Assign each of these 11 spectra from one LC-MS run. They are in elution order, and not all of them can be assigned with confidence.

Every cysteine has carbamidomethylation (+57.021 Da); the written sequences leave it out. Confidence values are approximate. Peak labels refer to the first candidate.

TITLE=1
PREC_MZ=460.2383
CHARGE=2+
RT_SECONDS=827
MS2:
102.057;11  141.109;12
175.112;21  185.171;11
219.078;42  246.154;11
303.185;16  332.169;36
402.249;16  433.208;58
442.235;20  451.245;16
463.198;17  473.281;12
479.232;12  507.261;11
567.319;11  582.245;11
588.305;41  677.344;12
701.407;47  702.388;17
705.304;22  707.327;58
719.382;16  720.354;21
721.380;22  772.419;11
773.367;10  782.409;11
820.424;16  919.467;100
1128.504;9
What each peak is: 175.112 y1 +R; 303.185 y2 +Q; 402.249 y3 +V; 473.281 y4 +A; 588.305 y5 +D; 701.407 y6 +I; 772.419 y7 +A; 219.078 b2 +M(ox)A; 332.169 b3 +I; 451.245 prec-H2O^2; 919.467 prec
Match: M(ox)AIDAVQR 99%
Error: +3.0 ppm
Bond coverage: 7 of 7
Organism: Opisthorchis viverrini
Residues the ladder does not order: none

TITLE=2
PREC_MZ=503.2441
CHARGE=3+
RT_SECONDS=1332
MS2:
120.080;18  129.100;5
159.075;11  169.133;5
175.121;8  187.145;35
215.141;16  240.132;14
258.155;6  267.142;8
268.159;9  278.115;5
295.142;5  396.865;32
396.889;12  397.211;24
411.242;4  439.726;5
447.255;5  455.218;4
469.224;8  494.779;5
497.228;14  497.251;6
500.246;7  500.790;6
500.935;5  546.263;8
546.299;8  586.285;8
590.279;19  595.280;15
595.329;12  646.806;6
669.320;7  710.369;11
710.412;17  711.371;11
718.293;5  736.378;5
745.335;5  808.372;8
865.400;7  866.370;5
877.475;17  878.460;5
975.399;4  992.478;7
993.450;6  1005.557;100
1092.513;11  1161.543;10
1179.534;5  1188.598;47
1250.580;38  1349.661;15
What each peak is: 1250.580 y10; 1349.661 y11 +V; 159.075 b2 +TG; 258.155 b3 +V; 129.100 y1-H2O; 710.412 y6-NH3; 240.132 b3-H2O; 497.251 prec-H2O^3
Match: TGVTM(ox)DCPDVLRK 55%

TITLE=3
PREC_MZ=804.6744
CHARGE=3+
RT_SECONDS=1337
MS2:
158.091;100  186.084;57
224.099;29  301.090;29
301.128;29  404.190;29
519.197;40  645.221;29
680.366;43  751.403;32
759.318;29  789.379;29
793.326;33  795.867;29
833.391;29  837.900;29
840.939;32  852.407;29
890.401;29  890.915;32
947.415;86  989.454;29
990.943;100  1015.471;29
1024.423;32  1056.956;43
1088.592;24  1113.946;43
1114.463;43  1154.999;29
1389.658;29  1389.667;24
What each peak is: 680.366 y6; 751.403 y7 +A; 1088.592 y10 +VHT; 1389.667 y13 +DDA; 890.401 y16^2 +DM(ox)Q; 947.415 y17^2 +N; 990.943 y18^2 +S; 1113.946 y20^2 +DM; 186.084 b2 +NA; 301.128 b3 +D; 519.197 b5 +MS; 158.091 a2; 890.915 y16^2 M+1; 1114.463 y20^2 M+1
Match: NADMSNDM(ox)QDDAVHTAAYALDK 90%
Error: +0.3 ppm
Bond coverage: 9 of 21
Organism: Opisthorchis viverrini
Residues the ladder does not order: N1-A2, D7-Q9, D10-A12, V13-T15, A17-K22

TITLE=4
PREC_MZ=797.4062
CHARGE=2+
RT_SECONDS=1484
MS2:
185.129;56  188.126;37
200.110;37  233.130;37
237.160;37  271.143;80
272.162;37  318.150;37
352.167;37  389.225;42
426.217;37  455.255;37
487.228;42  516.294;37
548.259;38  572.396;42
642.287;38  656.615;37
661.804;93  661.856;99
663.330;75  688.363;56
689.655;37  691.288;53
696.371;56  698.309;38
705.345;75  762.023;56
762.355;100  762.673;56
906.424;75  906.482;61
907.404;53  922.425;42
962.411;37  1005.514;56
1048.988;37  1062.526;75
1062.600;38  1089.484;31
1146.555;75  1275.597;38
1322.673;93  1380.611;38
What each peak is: 516.294 y4; 906.424 y7 +NEF; 1005.514 y8 +V; 1062.526 y9 +G; 1322.673 y11 +PY; 661.804 y11^2; 705.345 y12^2 +S; 185.129 b2 +IA; 272.162 b3 +S; 688.363 b7; 271.143 int(GVN); 318.150 int(PYG)
Match: IASPYGVNEFQNVR 90%
Error: +2.0 ppm
Bond coverage: 6 of 13
Organism: Opisthorchis viverrini
Residues the ladder does not order: I1-A2, P4-Y5, N8-F10, Q11-R14

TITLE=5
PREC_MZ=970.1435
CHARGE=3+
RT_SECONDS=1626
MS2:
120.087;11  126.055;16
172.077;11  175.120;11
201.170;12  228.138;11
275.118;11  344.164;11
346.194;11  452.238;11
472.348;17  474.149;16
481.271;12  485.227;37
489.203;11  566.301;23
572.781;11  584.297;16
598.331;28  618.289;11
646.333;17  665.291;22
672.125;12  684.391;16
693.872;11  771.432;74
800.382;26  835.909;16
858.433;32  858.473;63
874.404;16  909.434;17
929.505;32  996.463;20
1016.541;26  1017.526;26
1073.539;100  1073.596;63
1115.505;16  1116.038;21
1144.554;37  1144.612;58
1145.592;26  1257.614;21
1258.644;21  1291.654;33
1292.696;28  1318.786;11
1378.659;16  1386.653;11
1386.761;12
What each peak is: 175.120 y1 +R; 684.391 y6; 771.432 y7 +S; 858.473 y8 +S; 929.505 y9 +A; 1016.541 y10 +S; 1073.539 y11 +G; 1144.612 y12 +A; 1291.654 y13 +F; 646.333 y13^2; 1378.659 y14 +S; 228.138 b2 +QV; 584.297 b5 +DQI; 1144.554 b10; 572.781 b10^2; 1257.614 b11 +I; 1386.653 b12 +E; 566.301 b5-H2O; 800.382 b15-H2O^2; 874.404 b16-NH3^2; 909.434 b17-H2O^2
Match: QVDQIKDSTEIEGSSFAGSASSPDALLR 99%
Error: -0.4 ppm
Bond coverage: 15 of 27
Residues the ladder does not order: Q1-V2, D3-I5, K6-E10, G13-S14, P23-L27

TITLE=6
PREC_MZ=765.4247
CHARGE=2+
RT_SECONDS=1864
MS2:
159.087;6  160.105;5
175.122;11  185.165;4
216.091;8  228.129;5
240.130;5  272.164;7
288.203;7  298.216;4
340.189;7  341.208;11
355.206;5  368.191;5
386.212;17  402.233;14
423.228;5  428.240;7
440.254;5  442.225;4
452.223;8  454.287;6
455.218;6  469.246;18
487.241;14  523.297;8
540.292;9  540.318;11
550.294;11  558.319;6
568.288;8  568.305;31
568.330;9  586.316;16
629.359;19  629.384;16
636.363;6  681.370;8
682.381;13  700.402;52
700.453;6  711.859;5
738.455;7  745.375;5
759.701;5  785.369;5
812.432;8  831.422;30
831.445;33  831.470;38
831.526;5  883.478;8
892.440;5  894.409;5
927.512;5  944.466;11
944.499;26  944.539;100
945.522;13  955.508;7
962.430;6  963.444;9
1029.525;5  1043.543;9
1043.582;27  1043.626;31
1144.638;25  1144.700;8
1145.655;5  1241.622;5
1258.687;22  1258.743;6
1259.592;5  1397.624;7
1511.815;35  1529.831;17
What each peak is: 175.122 y1 +R; 288.203 y2 +L; 402.233 y3 +N; 629.384 y5 +QV; 700.402 y6 +A; 831.445 y7 +M; 944.539 y8 +L; 1043.582 y9 +V; 1144.638 y10 +T; 1258.687 y11 +N; 272.164 b3 +TGL; 386.212 b4 +N; 487.241 b5 +T; 586.316 b6 +V; 1029.525 b10; 927.512 y8-NH3; 1241.622 y11-NH3; 368.191 b4-H2O; 469.246 b5-H2O; 568.305 b6-H2O; 681.370 b7-H2O; 682.381 b7-NH3; 812.432 b8-H2O; 883.478 b9-H2O; 558.319 a6; 1529.831 prec; 228.129 int(LN); 1145.655 y10 M+1
Match: TGLNTVLMAQVNLR 99%
Error: -3.1 ppm
Bond coverage: 11 of 13
Residues the ladder does not order: T1-L3

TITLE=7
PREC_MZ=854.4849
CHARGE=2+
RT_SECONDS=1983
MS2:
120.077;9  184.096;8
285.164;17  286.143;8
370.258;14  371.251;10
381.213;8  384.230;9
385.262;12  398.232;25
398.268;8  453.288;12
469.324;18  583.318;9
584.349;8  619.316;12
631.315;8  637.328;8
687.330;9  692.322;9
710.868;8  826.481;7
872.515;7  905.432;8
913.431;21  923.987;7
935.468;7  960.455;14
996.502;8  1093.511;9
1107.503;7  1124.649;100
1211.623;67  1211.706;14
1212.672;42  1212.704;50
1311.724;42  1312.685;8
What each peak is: 385.262 y3 +LPR; 1124.649 y10; 1211.706 y11 +S; 285.164 b3 +LGN; 398.232 b4 +L; 584.349 b6 +VS; 381.213 b4-NH3; 384.230 int(GNLV)
Match: LGNLVSPDLVTVDLPR 90%
Error: -0.8 ppm
Bond coverage: 5 of 15
Organism: Opisthorchis viverrini
Residues the ladder does not order: L1-N3, P7-D13, L14-R16

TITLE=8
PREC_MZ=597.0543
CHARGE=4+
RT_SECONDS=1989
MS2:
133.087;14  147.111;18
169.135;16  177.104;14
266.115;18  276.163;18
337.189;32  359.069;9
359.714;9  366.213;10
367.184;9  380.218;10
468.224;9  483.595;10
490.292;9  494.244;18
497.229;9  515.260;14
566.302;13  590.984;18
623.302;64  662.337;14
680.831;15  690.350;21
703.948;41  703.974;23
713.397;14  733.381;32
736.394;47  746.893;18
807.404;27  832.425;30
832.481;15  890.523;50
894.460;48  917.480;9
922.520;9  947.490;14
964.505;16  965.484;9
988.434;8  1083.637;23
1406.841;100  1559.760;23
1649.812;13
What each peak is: 147.111 y1 +K; 494.244 y4 +EAF; 623.302 y5 +E; 736.394 y6 +I; 807.404 y7 +A; 894.460 y8 +S; 515.260 b4; 662.337 b5 +F; 733.381 b6 +A; 367.184 b6^2; 832.425 b7 +V; 947.490 b8 +D; 1649.812 b15; 680.831 b12-H2O^2
Match: RPNFFAVDKDTSLSAIEEAFK 99%
Error: -5.5 ppm
Bond coverage: 11 of 20
Organism: Opisthorchis viverrini
Residues the ladder does not order: R1-F4, K9-L13, E18-F20

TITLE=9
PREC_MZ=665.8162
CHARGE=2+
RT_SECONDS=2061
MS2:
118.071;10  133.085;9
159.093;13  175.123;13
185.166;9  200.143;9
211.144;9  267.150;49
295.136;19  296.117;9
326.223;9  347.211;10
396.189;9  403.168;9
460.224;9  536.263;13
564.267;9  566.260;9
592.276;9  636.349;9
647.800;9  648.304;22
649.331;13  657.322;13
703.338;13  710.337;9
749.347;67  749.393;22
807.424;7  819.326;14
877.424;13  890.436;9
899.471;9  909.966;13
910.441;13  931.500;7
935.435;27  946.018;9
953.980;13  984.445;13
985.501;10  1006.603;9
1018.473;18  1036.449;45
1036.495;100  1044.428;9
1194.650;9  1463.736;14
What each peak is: 175.123 y1 +R; 347.211 y3 +AT; 648.304 y5 +DW; 749.347 y6 +T; 935.435 y7 +W; 1036.495 y8 +T; 592.276 y9^2 +F; 295.136 b2 +FF; 396.189 b3 +T; 984.445 b7; 1018.473 y8-H2O; 564.267 b4-H2O; 267.150 a2; 657.322 prec-NH3^2; 159.093 imm(W)
Match: FFTWTDWATR 99%
Error: +2.7 ppm
Bond coverage: 7 of 9
Residues the ladder does not order: D6-W7, A8-T9

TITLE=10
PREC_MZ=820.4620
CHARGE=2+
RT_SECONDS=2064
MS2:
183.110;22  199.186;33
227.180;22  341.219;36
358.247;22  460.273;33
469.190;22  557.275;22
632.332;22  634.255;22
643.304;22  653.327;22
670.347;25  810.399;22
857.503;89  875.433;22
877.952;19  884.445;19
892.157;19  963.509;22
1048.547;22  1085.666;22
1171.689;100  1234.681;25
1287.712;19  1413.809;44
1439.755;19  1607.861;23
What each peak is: 460.273 y4; 857.503 y8; 1171.689 y11 +SNI; 1413.809 y13 +NQ; 227.180 b2 +LI; 341.219 b3 +N; 670.347 b6 +QSN; 653.327 b6-NH3; 1234.681 b12-NH3; 199.186 a2
Match: LINQSNIGQVLAELK 90%
Error: -12.8 ppm
Bond coverage: 6 of 14
Organism: Opisthorchis viverrini
Residues the ladder does not order: S5-N6, G8-L11, A12-K15

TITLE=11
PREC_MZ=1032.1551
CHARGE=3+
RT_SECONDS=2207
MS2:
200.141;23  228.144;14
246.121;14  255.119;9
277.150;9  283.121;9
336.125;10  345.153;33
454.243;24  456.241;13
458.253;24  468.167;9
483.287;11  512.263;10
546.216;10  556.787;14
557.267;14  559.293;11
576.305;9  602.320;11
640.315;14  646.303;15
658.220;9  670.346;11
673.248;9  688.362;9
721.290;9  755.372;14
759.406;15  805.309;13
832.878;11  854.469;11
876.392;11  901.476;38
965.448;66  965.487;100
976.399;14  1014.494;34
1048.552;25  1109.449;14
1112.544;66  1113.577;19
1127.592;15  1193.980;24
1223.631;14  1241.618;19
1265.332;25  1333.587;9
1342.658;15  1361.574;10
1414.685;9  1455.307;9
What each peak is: 512.263 y4; 640.315 y5 +Q; 755.372 y6 +D; 965.487 y8 +PL; 1112.544 y9 +F; 556.787 y9^2; 1241.618 y10 +E; 1342.658 y11 +T; 345.153 b3 +CLA; 458.253 b4 +I; 559.293 b5 +T; 646.303 b6 +S; 759.406 b7 +L; 901.476 y8-CH4SO; 1048.552 y9-CH4SO; 1223.631 y10-H2O; 1014.494 b10-H2O; 1127.592 b11-H2O; 246.121 a2
Match: CLAITSLDGTIYGNSDATEFPLDQAFM(ox)K 90%
Error: +4.0 ppm
Bond coverage: 12 of 27
Organism: Opisthorchis viverrini
Residues the ladder does not order: C1-A3, D8-A17, P21-L22, A25-K28

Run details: The sample was obtained from Opisthorchis viverrini. The study characterises the proteome of purified 120k extracellular vesicles secreted by adult Opisthorchis viverrini liver flukes. The vesicles were split by sequential extraction into surface peptides released by trypsin shaving, intravesicular cargo proteins and membrane proteins. Cargo and membrane proteins were each run on a gel and cut into five slices. Conditions of this sample: material: 120k extracellular vesicles from adult worm excretory/secretory products; medium: RPMI 1640 with 1% glucose; extract: intravesicular cargo proteins (sonication release); fraction: gel slice 5. The protein sample was treated with trypsin for digestion. Measurements were performed with TripleTOF 6600 as the instrument.